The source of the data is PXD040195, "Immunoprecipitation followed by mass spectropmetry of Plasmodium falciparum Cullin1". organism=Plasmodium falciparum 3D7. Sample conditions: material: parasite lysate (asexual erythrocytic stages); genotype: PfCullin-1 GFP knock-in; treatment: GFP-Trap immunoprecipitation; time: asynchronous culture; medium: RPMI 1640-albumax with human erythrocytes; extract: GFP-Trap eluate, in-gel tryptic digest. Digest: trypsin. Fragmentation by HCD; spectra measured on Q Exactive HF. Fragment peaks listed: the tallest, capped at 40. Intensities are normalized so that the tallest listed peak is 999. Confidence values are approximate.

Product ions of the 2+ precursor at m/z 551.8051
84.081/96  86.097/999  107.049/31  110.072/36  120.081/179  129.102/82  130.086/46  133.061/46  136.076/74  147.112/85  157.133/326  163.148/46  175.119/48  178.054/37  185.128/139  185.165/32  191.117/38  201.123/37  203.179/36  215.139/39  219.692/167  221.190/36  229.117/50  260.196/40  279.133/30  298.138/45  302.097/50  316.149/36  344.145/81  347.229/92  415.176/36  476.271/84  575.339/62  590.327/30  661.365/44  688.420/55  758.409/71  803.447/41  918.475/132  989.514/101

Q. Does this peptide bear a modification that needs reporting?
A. No modifications to list.

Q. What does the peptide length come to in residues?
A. 10 amino acid residues.

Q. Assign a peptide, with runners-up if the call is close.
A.
1. LADDLVESIK 99%

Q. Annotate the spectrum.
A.
84.08  imm(K-NH3)
86.10  imm(L/I)
129.10  y1-H2O
130.09  y1-NH3
147.11  y1
157.13  a2
185.13  b2
201.12  internal-SI
229.12  internal-DL
260.20  y2
298.14  internal-VES-H2O
302.10  internal-ADD
316.15  internal-VES
344.15  internal-DDL
347.23  y3
476.27  y4
575.34  y5
688.42  y6
803.45  y7
918.48  y8
989.51  y9

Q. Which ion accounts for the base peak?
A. What appears at m/z 86.097 is imm(L/I), namely the immonium ion of leucine or isoleucine.